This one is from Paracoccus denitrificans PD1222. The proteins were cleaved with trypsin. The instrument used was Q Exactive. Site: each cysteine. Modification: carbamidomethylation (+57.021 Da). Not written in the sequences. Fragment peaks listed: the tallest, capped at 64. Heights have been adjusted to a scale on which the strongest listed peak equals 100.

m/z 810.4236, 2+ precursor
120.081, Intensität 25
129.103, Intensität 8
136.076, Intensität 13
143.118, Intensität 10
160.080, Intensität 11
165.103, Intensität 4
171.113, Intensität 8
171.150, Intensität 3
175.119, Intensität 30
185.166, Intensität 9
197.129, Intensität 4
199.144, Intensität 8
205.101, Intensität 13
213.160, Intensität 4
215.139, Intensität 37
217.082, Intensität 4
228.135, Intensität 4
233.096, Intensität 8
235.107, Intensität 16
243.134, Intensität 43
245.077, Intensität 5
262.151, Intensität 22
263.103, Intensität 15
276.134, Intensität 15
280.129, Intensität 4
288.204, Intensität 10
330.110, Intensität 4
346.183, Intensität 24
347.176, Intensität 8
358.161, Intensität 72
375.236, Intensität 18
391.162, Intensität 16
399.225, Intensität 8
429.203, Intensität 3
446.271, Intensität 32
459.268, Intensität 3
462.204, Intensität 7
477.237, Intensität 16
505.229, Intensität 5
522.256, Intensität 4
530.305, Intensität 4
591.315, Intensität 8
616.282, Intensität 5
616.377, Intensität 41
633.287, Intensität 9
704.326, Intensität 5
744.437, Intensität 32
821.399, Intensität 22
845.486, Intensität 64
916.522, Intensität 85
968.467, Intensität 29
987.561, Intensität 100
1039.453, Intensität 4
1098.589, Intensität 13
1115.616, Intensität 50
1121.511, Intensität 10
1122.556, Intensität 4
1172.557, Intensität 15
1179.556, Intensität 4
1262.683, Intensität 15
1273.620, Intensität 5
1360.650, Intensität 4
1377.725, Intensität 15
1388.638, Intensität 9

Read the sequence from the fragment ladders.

Neutral mass 1618.833 Da (precursor m/z 810.4236, 2+).

y series, read from the C-terminus, beginning at water plus a proton (19.018):
y1 175.119: +156.101 = R
y2 288.204: +113.085 = L/I
y3 375.236: +87.032 = S
y4 446.271: +71.035 = A
y6 616.377: +170.106 = possibly A + V, or G + L/I
y7 744.437: +128.060 = Q
y8 845.486: +101.049 = T
y9 916.522: +71.036 = A
y10 987.561: +71.039 = A
y11 1115.616: +128.055 = Q
y12 1262.683: +147.067 = F
y13 1377.725: +115.042 = D
What remains between the final y ion and the whole peptide (MH+)? 242.11 = possibly E + L/I, or N + Q

b series, N-terminal end first, starting from the mass of a proton (1.007):
b2 243.134: +242.127 = possibly E + L/I, or K + N
b3 358.161: +115.027 = D
b4 505.229: +147.068 = F
b5 633.287: +128.058 = Q
b6 704.326: +71.039 = A

What the steps support is [242.127]DFQAATQ[170.106]ASLR; they leave the rest open. Any L could be I.

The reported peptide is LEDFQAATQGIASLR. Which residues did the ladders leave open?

242.127 Da is LE, whose residues add up to 242.127.
170.106 Da is GI, whose residues add up to 170.106.
Whole peptide: calculated 1618.831 Da, measured 1618.833.

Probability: 99%
What each peak is:
ion	m/z
y10	987.56
y9	916.52
b3	358.16
y8	845.49
y11	1115.62
b2	243.13
y6	616.38
a2	215.14
y7	744.44
y4	446.27
y1	175.12
immonium F	120.08
y3	375.24
int(DF-CO)	235.11
int(DFQ)	391.16
a4	477.24
y13	1377.73
y12	1262.68
int(DF)	263.10
int(FQ)	276.13
y11-NH3	1098.59
y2	288.20
int(GI-CO)	143.12
b5	633.29
int(GI)	171.11
b6	704.33
b4	505.23
int(ED)	245.08
int(ED-CO)	217.08